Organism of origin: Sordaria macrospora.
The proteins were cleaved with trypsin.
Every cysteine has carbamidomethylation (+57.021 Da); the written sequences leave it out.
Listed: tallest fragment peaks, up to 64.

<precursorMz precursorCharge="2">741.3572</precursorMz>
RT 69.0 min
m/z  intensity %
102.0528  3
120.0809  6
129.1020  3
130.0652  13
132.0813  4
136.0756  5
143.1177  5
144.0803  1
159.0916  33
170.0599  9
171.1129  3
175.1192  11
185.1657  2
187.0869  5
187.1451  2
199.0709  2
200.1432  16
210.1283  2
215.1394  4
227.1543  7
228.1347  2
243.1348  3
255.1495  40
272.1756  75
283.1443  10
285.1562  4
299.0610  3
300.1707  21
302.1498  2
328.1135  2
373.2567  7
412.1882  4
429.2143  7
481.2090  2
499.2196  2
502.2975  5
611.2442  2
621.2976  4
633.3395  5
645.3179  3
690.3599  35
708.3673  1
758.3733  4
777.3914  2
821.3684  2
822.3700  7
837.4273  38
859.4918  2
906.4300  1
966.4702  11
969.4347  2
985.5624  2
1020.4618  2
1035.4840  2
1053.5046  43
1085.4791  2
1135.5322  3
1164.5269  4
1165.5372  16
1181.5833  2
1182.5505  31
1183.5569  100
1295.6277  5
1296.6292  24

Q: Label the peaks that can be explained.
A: {"immonium F": 120.0809, "immonium W": 159.0916, "y1": 175.1192, "internal LE-CO": 215.1394, "internal LE": 243.1348, "a2": 272.1756, "b2": 300.1707, "y3": 373.2567, "b3": 429.2143, "y4": 502.2975, "y5": 633.3395, "y6": 690.3599, "y7": 837.4273, "y8": 966.4702, "y9-H2O": 1035.4840, "y9": 1053.5046, "y10-H2O": 1164.5269, "y10": 1182.5505, "y11": 1295.6277}

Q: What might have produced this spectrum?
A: WLESEFGMEVVR
Estimated confidence: 0.99
Other contenders: none in contention

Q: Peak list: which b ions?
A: b2 and b3.

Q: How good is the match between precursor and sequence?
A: Calculation gives m/z 741.3583, hence an error of -1.5 ppm.

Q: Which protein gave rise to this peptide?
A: Glycine amidinotransferase, mitochondrial (SMACR_06919, A0A8S8ZS72), residues 410 to 421.